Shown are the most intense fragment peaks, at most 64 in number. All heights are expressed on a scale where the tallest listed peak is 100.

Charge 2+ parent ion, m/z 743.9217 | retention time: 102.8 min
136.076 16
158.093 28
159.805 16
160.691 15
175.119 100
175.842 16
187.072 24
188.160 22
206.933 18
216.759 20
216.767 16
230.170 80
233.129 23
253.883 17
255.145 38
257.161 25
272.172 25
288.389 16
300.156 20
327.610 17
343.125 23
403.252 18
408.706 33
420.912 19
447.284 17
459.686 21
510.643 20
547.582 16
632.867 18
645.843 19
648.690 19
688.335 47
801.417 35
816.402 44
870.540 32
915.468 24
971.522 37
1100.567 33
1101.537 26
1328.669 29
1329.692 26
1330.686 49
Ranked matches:
1) [+229.1629]-EEEALLGEIVR, 99%
Mods: a TMT 6/10/11-plex tag on the N-terminus | Formula: C62[13C]4H112N15[15N]O22 | Monoisotopic mass: 1485.8242 Da | Mass error: +3.1 ppm | Organism: Mus musculus | Observed mass: 1485.829 Da
Ion assignments:
175.119: y1+
870.540: y8+
688.335: b4+
801.417: b5+
971.522: b7+
1100.567: b8+
158.093: y1-NH3+
257.161: y2-NH3+
300.156: int LGE
230.170: intact tag

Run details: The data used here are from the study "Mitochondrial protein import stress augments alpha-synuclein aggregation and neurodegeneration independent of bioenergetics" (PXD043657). The origin of the sample is Mus musculus. Recorded for this sample: material: spinal cord, Triton X-100 insoluble fraction; extract: 0.5% Triton X-100 insoluble fraction. The digestion used trypsin. Source instrument: Orbitrap Fusion Lumos.